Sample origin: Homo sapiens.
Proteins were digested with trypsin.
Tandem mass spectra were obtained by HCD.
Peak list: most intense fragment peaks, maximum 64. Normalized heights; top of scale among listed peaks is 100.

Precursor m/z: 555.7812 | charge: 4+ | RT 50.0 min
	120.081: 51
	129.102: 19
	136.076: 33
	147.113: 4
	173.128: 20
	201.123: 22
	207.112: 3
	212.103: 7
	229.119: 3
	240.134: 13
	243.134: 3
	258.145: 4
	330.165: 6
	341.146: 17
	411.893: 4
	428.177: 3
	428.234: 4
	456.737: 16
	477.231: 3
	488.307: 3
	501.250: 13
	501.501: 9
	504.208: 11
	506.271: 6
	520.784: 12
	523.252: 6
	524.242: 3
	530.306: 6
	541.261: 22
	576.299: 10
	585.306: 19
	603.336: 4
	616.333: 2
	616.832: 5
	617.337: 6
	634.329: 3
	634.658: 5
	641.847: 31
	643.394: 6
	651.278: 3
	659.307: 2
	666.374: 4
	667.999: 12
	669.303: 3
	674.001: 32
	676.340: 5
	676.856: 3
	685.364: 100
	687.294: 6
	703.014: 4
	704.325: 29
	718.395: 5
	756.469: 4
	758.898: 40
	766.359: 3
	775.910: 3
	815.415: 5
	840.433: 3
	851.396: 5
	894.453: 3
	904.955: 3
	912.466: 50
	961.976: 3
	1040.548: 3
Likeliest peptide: LSPNEYFSLEKPPDDELVK, confident, 99%
Modified residues: none
Calculated mass: 2219.0998 Da
Share of listed intensity explained: 85%
Cleavages seen: 15 of 18
Protein match: Protocadherin alpha-4 (PCDHA4, Q9UN74)
Measured neutral mass: 2219.096 Da
Ions assigned:
mz,ion
120.081,F immonium
129.102,y(1)-18
136.076,Y immonium
147.113,y(1)
173.128,a(2)
201.123,b(2)
212.103,internal PN
240.134,internal EK-18
243.134,internal LE
258.145,internal EK
330.165,internal SLE
341.146,internal PNE
428.177,internal SPNE
428.234,y(11)^3
456.737,y(8)^2
477.231,internal FSLE
488.307,y(4)
504.208,internal PNEY
506.271,y(13)^3
520.784,y(9)^2
523.252,b(5)-18
541.261,b(5)
576.299,y(10)-18^2
585.306,y(10)^2
603.336,y(5)
641.847,y(11)^2
651.278,internal PNEYF
674.001,y(17)^3
676.856,y(12)-17^2
685.364,y(12)^2
687.294,b(6)-17
703.014,y(18)^3
704.325,b(6)
758.898,y(13)^2
815.415,y(7)
840.433,y(14)^2
851.396,b(7)
894.453,y(8)-18
904.955,y(15)^2
912.466,y(8)
961.976,y(16)^2